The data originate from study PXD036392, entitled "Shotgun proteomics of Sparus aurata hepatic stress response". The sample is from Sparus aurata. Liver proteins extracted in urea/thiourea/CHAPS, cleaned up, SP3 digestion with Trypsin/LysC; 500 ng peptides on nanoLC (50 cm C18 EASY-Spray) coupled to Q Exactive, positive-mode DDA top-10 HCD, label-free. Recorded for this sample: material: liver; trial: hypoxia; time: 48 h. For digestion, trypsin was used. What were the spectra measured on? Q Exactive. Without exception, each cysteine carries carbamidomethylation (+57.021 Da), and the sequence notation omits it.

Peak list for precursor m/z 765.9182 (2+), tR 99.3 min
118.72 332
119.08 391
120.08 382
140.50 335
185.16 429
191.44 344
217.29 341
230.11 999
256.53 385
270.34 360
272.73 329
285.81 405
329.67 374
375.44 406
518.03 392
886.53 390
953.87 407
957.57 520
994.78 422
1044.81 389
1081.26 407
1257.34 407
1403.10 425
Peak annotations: 886.53 = y(9), 957.57 = y(10) +A, 230.11 = b(2) +TQ
Call: TQNVMAAASIANIVK [60%]
Observed mass: 1529.822 Da